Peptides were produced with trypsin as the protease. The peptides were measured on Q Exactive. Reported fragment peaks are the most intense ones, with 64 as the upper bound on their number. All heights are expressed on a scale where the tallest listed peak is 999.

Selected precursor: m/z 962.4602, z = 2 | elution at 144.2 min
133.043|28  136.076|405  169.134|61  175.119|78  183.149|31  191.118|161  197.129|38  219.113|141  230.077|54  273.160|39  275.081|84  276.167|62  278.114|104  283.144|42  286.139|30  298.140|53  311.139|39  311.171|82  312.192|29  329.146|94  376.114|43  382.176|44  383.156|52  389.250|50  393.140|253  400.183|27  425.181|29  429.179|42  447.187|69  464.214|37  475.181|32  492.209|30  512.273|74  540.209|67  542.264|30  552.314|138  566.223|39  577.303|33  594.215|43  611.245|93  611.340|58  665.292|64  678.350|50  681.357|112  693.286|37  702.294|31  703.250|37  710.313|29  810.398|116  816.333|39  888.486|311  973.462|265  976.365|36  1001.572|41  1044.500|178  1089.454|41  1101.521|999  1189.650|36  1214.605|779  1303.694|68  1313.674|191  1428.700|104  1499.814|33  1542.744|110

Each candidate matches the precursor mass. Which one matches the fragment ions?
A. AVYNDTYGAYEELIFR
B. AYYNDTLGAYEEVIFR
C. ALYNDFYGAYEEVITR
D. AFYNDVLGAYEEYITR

It is D, AFYNDVLGAYEEYITR.

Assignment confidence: near certain, 99%
Ion assignments: imm Y (136.08), y1 (175.12), a2 (191.12), b2 (219.11), int(ND) (230.08), y2 (276.17), int(YN) (278.11), int(FY-CO) (283.14), int(FY) (311.14), int(NDV) (329.15), b3 (382.18), y3 (389.25), int(YND) (393.14), int(FYN) (425.18), int(YNDV) (492.21), int(FYND) (540.21), y9-H2O 2+ (542.26), y4 (552.31), b5-NH3 (594.22), b5 (611.25), y5 (681.36), b6-NH3 (693.29), b6 (710.31), y6 (810.40), y7 (973.46), y8 (1044.50), y9 (1101.52), y10 (1214.61), y11 (1313.67), y12 (1428.70), y13 (1542.74)